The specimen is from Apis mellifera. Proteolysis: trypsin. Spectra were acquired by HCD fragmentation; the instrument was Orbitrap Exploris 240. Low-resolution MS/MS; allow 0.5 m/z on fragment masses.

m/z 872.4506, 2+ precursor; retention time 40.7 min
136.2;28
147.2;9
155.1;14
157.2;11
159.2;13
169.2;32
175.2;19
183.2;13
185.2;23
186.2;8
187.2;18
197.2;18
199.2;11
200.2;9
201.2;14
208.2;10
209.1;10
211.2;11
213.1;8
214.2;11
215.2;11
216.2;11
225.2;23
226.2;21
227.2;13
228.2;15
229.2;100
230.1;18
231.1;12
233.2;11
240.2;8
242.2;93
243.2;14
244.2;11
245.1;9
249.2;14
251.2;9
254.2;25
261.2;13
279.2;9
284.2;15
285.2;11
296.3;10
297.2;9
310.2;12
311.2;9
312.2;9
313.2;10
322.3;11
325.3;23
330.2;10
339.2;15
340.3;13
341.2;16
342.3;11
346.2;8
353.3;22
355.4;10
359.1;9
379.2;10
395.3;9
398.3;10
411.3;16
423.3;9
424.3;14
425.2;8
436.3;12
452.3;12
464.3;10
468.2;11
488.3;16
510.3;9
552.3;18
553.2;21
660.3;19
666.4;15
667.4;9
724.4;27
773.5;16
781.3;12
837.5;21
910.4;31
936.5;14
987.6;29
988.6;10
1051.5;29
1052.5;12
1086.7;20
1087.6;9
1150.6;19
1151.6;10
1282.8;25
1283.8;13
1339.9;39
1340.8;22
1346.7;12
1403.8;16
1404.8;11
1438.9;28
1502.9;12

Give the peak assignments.
175.2 y1
423.3 y3
552.3 y4
724.4 y6
837.5 y7
936.5 y8
1051.5 y9
1150.6 y10
1346.7 y12
1403.8 y13
1502.9 y14
242.2 b2
341.2 b3
398.3 b4
157.2 y1-H2O
225.2 b2-NH3
214.2 a2
313.2 a3
1052.5 y9 iso1
1151.6 y10 iso1
1404.8 y13 iso1

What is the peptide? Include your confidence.
IQVGPVVDVLGDEM(ox)TR
Reliability: near certain, 99%
Next best: none found

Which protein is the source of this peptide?
Isocitrate dehydrogenase [NADP] (LOC551276, A0A7M7R7E3), residues 63 to 78.

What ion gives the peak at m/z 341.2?
That peak, m/z 341.2, is b3: the first 3 residues (IQV), charge 1+.

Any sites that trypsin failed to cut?
Missed cleavages: none.